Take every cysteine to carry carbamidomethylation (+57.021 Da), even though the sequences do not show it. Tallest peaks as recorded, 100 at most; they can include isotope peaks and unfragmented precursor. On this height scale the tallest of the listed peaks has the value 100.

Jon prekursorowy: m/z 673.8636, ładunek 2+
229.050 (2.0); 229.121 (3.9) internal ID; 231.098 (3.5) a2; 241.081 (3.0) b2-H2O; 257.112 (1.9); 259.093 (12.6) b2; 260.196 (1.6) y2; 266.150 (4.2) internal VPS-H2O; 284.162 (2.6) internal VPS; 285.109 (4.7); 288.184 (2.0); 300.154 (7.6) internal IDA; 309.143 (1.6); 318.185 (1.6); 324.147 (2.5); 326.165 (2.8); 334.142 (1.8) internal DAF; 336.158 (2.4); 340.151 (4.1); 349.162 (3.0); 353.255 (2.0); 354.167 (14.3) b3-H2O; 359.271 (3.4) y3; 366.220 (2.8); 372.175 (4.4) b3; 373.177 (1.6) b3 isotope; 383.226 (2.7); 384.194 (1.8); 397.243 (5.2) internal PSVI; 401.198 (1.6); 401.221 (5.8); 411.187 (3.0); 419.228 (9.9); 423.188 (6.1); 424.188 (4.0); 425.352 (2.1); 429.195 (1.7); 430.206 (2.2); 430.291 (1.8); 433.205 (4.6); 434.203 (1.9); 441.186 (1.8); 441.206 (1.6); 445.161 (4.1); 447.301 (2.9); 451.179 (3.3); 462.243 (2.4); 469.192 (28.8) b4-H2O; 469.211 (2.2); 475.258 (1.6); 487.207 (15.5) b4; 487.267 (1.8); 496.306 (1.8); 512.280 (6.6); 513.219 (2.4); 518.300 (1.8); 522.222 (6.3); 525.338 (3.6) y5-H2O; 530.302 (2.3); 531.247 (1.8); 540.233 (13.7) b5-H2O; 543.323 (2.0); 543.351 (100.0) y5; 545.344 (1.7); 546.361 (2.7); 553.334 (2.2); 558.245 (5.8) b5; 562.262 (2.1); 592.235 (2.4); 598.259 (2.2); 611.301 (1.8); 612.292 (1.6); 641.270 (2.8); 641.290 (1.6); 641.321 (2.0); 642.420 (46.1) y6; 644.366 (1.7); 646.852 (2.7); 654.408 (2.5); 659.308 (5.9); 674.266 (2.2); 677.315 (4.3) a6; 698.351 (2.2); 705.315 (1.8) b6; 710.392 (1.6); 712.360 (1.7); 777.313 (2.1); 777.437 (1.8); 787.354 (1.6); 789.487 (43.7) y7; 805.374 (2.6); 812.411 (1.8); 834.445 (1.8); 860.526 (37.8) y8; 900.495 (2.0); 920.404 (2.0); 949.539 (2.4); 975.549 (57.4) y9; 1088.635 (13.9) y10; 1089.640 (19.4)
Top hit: EEIDAFVPSVIK - 0.99
Modified residues: none; Formula: C62H99N13O20; Monoisotopic mass: 1345.7129 Da; Precursor error: -0.2 ppm; Matched intensity: 68%; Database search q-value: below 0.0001; From protein: Sugar ABC transporter, periplasmic sugar-binding protein (BruAb1_0230, Q57FE7); Protein positions: 117-128; Taxon: Brucella abortus; Neutral mass: 1345.713 Da

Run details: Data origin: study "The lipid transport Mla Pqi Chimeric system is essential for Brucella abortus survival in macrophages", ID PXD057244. Material from Brucella abortus was analysed. Cells lysed with DDM buffer and sonicated; avidin blocking; MpcA-StrepTag affinity purification on MagStrep XT beads; FASP tryptic digestion; LC-MS/MS on a timsTOF Pro. Recorded for this sample: material: cell lysate; extract: Strep-tag affinity pull-down of MpcA (MagStrep XT beads). The sample was digested using trypsin. MS instrument: timsTOF Pro.